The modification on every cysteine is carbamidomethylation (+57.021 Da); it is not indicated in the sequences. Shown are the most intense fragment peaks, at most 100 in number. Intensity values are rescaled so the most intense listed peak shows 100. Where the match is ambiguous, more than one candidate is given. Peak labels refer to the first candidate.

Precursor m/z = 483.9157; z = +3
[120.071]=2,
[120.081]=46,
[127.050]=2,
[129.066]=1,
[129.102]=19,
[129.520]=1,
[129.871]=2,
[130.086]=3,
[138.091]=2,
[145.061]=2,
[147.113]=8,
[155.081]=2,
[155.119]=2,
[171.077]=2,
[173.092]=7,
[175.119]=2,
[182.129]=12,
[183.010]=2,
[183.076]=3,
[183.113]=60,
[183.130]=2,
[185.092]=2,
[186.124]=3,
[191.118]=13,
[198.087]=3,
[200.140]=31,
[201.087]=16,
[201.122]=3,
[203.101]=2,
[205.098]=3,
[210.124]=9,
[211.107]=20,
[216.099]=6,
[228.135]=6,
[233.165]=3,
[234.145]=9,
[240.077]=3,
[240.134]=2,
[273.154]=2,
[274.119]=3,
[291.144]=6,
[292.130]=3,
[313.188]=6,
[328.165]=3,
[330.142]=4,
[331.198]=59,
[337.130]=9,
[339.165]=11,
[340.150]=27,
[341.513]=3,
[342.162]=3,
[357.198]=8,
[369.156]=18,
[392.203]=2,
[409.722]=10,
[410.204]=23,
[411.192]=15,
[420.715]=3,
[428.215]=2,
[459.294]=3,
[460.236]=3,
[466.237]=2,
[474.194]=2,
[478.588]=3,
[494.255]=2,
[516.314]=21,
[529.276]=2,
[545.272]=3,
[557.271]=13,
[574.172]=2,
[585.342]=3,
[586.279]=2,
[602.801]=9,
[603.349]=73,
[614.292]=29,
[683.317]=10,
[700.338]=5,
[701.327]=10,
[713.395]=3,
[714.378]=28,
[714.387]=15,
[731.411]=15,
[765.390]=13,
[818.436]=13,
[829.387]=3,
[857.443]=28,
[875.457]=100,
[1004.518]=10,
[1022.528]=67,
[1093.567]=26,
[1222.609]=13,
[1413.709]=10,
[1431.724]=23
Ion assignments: y1 +K = 147.113 | y2 +S = 234.145 | y3 +P = 331.198 | y4 +K = 459.294 | y5 +G = 516.314 | y6 +S = 603.349 | y7 +Q = 731.411 | y8 +S = 818.436 | y8(2+) = 409.722 | y9 +G = 875.457 | y10 +F = 1022.528 | y11 +A = 1093.567 | y12 +E = 1222.609 | b2 +QV = 228.135 | b4 +EA = 428.215 | y1-H2O = 129.102 | y1-NH3 = 130.086 | y3-H2O = 313.188 | y6-H2O = 585.342 | y7-H2O = 713.395 | y7-NH3 = 714.378 | y7-H2O(2+) = 357.198 | y9-H2O = 857.443 | y10-H2O = 1004.518 | y12-H2O(2+) = 602.801 | b2-H2O = 210.124 | b2-NH3 = 211.107 | b3-H2O = 339.165 | b3-NH3 = 340.150 | b4-H2O = 410.204 | b4-NH3 = 411.192 | b5-H2O = 557.271 | b6-H2O = 614.292 | b7-H2O = 701.327 | b8-H2O = 829.387 | a2 = 200.140 | int GS-H2O = 127.050 | int GS = 145.061 | int EA-CO = 173.092 | int EA-H2O = 183.076 | int PS = 185.092 | int GK = 186.124 | int SQ-H2O = 198.087 | int EA = 201.087 | int FG = 205.098 | int SQ = 216.099 | int SGK = 273.154 | int FGS-H2O = 274.119 | int FGS = 292.130 | imm F = 120.081
Possible identities:
1. QVEAFGSQSGKPSK	high
Modifications: none; Theoretical neutral mass: 1448.7260 Da; Mass error: -0.5 ppm; Backbone bonds with an ion: 12 of 13; Organism: Trichoplusia ni; Neutral mass: 1448.725 Da; Residues the ladder does not order: Q1-V2

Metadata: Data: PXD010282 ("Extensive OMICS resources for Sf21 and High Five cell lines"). Organisms in this study: Spodoptera frugiperda and Trichoplusia ni. Sample conditions: strain: High Five; material: cells; extract: tryptic peptides, high pH reversed-phase prefractionated; method: MaxQuant Andromeda peak list, HCD FTMS. Digested with trypsin. The peak lists were processed by MaxQuant, which moves fragments of known charge to their 1+ m/z.